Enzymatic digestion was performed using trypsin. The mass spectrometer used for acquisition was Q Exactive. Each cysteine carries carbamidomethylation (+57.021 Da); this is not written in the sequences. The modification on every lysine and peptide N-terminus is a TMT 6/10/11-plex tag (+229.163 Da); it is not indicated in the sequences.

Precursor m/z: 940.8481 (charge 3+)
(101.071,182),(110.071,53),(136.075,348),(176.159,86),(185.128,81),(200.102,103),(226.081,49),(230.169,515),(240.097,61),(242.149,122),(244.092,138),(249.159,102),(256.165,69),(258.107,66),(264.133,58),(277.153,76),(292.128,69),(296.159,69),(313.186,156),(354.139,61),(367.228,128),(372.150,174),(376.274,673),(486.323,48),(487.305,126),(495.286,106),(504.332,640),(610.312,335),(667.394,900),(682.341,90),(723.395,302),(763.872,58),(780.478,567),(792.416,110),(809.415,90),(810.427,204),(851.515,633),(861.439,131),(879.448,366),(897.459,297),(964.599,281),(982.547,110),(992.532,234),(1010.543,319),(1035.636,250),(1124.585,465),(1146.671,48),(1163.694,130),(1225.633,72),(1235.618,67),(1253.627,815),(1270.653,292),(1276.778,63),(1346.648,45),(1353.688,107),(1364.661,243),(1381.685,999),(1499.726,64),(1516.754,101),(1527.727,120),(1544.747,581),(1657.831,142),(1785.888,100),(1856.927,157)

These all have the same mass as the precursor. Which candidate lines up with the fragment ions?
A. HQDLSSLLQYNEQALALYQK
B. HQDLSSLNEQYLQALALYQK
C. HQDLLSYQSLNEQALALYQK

Candidate B, HQDLSSLNEQYLQALALYQK.

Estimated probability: 99%
Fragment annotation: 101.071 imm. Q, 110.071 imm. H, 136.075 imm. Y, 185.128 internal-AL, 200.102 internal-QA, 230.169 whole tag, 240.097 internal-EQ-H2O, 242.149 internal-LQ, 244.092 internal-QD, 249.159 internal-YL-CO, 256.165 internal-ALA, 258.107 internal-EQ, 264.133 internal-QY-CO, 277.153 internal-YL, 292.128 internal-QY, 313.186 internal-LQA, 354.139 internal-NEQ-H2O, 367.228 b1, 372.150 internal-NEQ, 376.274 y1, 486.323 y2-H2O, 487.305 y2-NH3, 495.286 b2, 504.332 y2, 610.312 b3, 667.394 y3, 682.341 b10-H2O++, 723.395 b4, 763.872 b11-H2O++, 780.478 y4, 792.416 b5-H2O, 810.427 b5, 851.515 y5, 879.448 b6-H2O, 897.459 b6, 964.599 y6, 982.547 a7, 992.532 b7-H2O, 1010.543 b7, 1035.636 y7, 1124.585 b8, 1146.671 y8-NH3, 1163.694 y8, 1225.633 a9, 1235.618 b9-H2O, 1253.627 b9, 1276.778 y9, 1353.688 a10, 1364.661 b10-NH3, 1381.685 b10, 1516.754 a11, 1527.727 b11-NH3, 1544.747 b11, 1657.831 b12, 1785.888 b13, 1856.927 b14